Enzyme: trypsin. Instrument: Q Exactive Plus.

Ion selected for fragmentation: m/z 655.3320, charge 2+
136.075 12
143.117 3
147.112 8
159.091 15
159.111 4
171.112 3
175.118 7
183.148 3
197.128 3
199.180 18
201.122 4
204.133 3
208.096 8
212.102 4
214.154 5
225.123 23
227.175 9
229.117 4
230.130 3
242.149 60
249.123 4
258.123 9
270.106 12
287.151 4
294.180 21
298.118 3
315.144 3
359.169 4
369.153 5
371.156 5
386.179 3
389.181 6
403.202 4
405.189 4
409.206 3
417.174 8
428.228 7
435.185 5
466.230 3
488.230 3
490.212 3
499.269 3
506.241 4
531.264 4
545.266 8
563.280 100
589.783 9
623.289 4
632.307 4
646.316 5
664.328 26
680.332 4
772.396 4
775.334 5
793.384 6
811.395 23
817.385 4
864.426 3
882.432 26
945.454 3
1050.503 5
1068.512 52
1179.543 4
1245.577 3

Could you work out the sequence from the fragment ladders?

Precursor m/z 655.3320, charge 2+, neutral mass 1308.649 Da.

Beginning at water plus a proton (19.018), read the y ions from the C-terminus:
y1 147.112: +128.094 = K
y2 294.180: +147.068 = F
y3 409.206: +115.026 = D
y4 466.230: +57.024 = G
y5 563.280: +97.050 = P
y6 664.328: +101.048 = T
y7 811.395: +147.067 = F
y8 882.432: +71.037 = A
y9 1068.512: +186.080 = W
MH+ - last y ion: 241.14 = a gap that could be L/I + Q

b ladder, starting at 1.007 for a proton, read from the N-terminus:
b2 242.149: +241.142 = a gap that could be L/I + Q
b3 428.228: +186.079 = W
b4 499.269: +71.041 = A

These steps get as far as (241.142 Da)WAFTPGDFK, leaving the gaps open.

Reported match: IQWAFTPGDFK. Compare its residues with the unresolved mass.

IQ weighs 241.143, for the gap of 241.142.
Whole peptide: calculated 1308.650 Da, measured 1308.649.

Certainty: 0.99
Fragment annotation:
- 147.112: y1
- 159.091: imm W
- 214.154: a2
- 225.123: b2-NH3
- 230.130: internal-WA-CO
- 242.149: b2
- 249.123: internal-FT
- 258.123: internal-WA
- 270.106: internal-PGD
- 287.151: internal-QW-CO
- 294.180: y2
- 315.144: internal-QW
- 371.156: internal-TPGD
- 386.179: internal-QWA
- 405.189: internal-WAF
- 409.206: y3
- 417.174: internal-PGDF
- 428.228: b3
- 466.230: y4
- 499.269: b4
- 506.241: internal-WAFT
- 545.266: y5-H2O
- 563.280: y5
- 589.783: y10-H2O++
- 664.328: y6
- 793.384: y7-H2O
- 811.395: y7
- 864.426: y8-H2O
- 882.432: y8
- 1050.503: y9-H2O
- 1068.512: y9
- 1179.543: y10-NH3